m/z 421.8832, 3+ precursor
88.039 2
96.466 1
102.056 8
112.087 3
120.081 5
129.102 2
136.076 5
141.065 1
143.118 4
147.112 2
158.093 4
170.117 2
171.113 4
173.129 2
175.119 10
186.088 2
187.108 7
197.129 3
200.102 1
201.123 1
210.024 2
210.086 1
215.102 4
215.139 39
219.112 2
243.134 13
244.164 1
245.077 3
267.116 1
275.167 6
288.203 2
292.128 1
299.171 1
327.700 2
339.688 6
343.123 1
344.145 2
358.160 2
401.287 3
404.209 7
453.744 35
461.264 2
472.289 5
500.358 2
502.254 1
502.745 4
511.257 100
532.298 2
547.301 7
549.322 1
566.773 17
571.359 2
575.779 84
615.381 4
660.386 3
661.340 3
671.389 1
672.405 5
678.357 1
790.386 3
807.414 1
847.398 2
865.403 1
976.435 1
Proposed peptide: LEDVEEAFRR
Estimated confidence: 99%
Mods: none
Calculated monoisotopic mass: 1262.6255 Da
Share of listed intensity explained: 82%
Cleavages seen: 7 of 9
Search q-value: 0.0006
Protein match: pyruvate carboxylase (WBGene00118450, A0A2A6BWF1)
Position in protein: 841-850
Observed mass: 1262.628 Da
Marked peaks:
88.039 2 imm D
96.466 1 unknown
102.056 8 imm E
112.087 3 imm R-NH3
120.081 5 imm F
129.102 2 unknown
136.076 5 unknown
141.065 1 unknown
143.118 4 unknown
147.112 2 unknown
158.093 4 y1-NH3
170.117 2 unknown
171.113 4 unknown
173.129 2 unknown
175.119 10 y1
186.088 2 unknown
187.108 7 internal DV-CO
197.129 3 unknown
200.102 1 unknown
201.123 1 unknown
210.024 2 unknown
210.086 1 unknown
215.102 4 internal DV
215.139 39 a2
219.112 2 internal AF
243.134 13 b2
244.164 1 unknown
245.077 3 internal ED
267.116 1 unknown
275.167 6 y4(2+)
288.203 2 unknown
292.128 1 unknown
299.171 1 unknown
327.700 2 unknown
339.688 6 y5(2+)
343.123 1 unknown
344.145 2 internal EDV
358.160 2 b3
401.287 3 unknown
404.209 7 y6(2+)
453.744 35 y7(2+)
461.264 2 y3-NH3
472.289 5 unknown
500.358 2 unknown
502.254 1 y8-H2O(2+)
502.745 4 y8-NH3(2+)
511.257 100 y8(2+)
532.298 2 y4-NH3
547.301 7 unknown
549.322 1 y4
566.773 17 y9-H2O(2+)
571.359 2 unknown
575.779 84 y9(2+)
615.381 4 unknown
660.386 3 unknown
661.340 3 y5-NH3
671.389 1 unknown
672.405 5 unknown
678.357 1 unknown
790.386 3 y6-NH3
807.414 1 y6
847.398 2 unknown
865.403 1 unknown
976.435 1 unknown

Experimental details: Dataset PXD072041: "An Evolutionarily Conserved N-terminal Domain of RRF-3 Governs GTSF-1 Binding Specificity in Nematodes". Species in the dataset: Caenorhabditis briggsae and Pristionchus pacificus. The study tests whether the nematode GTSF-1 binds the RNA-dependent RNA polymerase RRF-3, rather than PIWI, across nematode species, and maps the binding domain. Immunoprecipitation with mass spectrometry of GTSF-1 from gravid adult lysates of C. briggsae and P. pacificus was compared with rabbit IgG control pull-downs or gtsf-1 deletion animals, with 4 biological replicates. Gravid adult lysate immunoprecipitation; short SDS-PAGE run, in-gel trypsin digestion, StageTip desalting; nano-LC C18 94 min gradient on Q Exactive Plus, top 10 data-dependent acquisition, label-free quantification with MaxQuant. Cleavage enzyme: trypsin. Precursors were fragmented using HCD; instrument: Q Exactive Plus.